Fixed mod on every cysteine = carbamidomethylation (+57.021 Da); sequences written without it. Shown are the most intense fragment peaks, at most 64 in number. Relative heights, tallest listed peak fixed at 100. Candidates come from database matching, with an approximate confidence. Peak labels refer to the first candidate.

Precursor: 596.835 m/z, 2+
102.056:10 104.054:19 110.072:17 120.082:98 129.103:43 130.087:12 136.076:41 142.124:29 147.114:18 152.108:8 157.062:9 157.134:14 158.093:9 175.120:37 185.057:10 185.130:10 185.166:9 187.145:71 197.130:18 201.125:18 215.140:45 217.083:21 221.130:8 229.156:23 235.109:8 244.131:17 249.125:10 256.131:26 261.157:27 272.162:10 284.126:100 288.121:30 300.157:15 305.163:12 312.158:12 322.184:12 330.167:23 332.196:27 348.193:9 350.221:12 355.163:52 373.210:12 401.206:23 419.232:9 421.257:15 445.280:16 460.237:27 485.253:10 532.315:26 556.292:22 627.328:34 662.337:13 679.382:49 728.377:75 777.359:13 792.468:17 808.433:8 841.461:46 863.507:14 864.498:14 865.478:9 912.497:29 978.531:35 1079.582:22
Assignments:
- imm. F, 120.082
- y_1-H2O, 129.103
- y_1-NH3, 130.087
- y_1, 147.114
- a_2, 187.145
- b_2-H2O, 197.130
- b_2, 215.140
- y_2-NH3, 244.131
- y_2, 261.157
- internal SLA, 272.162
- internal TDA, 288.121
- internal DAI, 300.157
- b_3-H2O, 312.158
- b_3, 330.167
- y_3, 332.196
- internal IFS, 348.193
- a_4, 373.210
- b_4, 401.206
- internal AIFS, 419.232
- y_4, 445.280
- y_5, 532.315
- y_6, 679.382
- y_7, 792.468
- y_8, 863.507
- y_9, 978.531
- y_10, 1079.582
Suggested sequence: ITDAIFSLANK (very high)
Monoisotopic mass: 1191.6499 Da
Intensity explained: 45%
Cleavages seen: 10 of 10
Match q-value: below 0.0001
Protein match: AAA+ ATPase domain-containing protein (CAALFM_CR03640CA, Q5A026)
Residues: 181-191
Protein's organism: Candida albicans
Neutral mass: 1191.655 Da

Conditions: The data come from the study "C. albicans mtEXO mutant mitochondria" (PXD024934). Sample source (organism): Candida albicans. Sample details: material: isolated mitochondria; extract: FASP trypsin digest. Enzymatic digestion was performed using trypsin. Run on LTQ Orbitrap Elite, fragmented with HCD.